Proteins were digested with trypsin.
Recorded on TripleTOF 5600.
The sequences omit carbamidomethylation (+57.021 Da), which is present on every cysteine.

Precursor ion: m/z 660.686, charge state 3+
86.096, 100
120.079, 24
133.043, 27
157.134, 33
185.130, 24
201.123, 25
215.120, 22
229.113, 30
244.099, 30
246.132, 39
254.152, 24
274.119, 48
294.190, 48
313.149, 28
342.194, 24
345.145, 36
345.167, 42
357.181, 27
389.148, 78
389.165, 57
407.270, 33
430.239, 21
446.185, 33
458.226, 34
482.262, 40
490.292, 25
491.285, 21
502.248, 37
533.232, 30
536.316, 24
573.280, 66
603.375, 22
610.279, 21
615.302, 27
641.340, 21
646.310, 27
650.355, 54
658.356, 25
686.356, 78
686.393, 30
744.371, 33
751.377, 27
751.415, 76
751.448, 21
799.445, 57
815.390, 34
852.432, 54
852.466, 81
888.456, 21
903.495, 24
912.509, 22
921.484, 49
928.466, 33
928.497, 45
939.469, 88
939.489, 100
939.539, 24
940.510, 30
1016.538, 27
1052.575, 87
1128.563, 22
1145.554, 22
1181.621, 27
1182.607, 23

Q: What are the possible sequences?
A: ALCLDLLELSTTNEIFK - almost certain, 99%

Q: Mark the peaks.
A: 86.096: immonium L/I, 120.079: immonium F, 133.043: immonium C(cam), 157.134: a2+, 185.130: b2+, 345.145: int. TNE, 345.167: b3+, 357.181: int. NEI, 407.270: y3+, 458.226: int. TNEI, 536.316: y4+, 573.280: b5+, 650.355: y5+, 686.356: b6+, 751.415: y6+, 799.445: b7+, 852.432: y7+, 921.484: y8-H2O+, 928.466: b8+, 939.469: y8+, 1052.575: y9+, 1181.621: y10+

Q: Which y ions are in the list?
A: y3, y4, y5, y6, y7, y8, y9 and y10.

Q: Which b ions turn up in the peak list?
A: b2, b3, b5, b6, b7 and b8.